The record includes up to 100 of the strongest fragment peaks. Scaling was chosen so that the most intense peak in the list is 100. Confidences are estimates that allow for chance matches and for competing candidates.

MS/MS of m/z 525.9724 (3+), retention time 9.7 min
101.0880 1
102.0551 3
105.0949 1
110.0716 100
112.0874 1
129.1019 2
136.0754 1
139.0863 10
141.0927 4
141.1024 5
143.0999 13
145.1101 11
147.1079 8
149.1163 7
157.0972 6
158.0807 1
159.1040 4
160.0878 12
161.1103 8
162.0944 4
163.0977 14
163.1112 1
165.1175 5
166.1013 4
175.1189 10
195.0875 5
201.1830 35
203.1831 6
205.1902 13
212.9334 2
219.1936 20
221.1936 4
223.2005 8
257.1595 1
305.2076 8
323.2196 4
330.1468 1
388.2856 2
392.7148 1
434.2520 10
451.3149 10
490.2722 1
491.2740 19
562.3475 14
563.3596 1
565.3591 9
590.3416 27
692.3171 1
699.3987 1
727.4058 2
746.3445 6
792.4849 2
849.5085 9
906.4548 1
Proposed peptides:
1. [iTRAQ8plex]-EGVHGGGLNK[iTRAQ8plex] (near certain, 99%)
PTMs: an iTRAQ 8-plex tag on the N-terminus and an iTRAQ 8-plex tag on K10; Elemental formula: C54[13C]14H114N20[15N]2O20; Theoretical neutral mass: 1574.8990 Da; Precursor mass error: -2.3 ppm; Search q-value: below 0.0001
Fragment matches: {"451.3149": "y1", "565.3591": "y2", "792.4849": "y5", "849.5085": "y6", "434.2520": "b1", "491.2740": "b2", "590.3416": "b3", "727.4058": "b4", "392.7148": "b5²⁺", "562.3475": "a3", "129.1019": "internal GV-CO", "157.0972": "internal GV", "195.0875": "internal HG", "102.0551": "imm. E", "110.0716": "imm. H"}

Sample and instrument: The biological material was derived from Acanthochromis polyacanthus. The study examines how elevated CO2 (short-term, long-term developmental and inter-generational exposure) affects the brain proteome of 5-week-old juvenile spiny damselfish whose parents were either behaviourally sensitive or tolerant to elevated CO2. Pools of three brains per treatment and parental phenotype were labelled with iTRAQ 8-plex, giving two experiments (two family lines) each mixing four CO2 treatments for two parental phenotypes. Sample conditions: material: whole brain; time: juvenile, 5 weeks old; extract: protein, tryptic peptides, SCX fractionated; mixed channels: control and elevated CO2 (short-term, long-term, inter-generational) for sensitive and tolerant parental phenotypes. Proteins were cut into peptides with trypsin. The measurements were made on Q Exactive HF.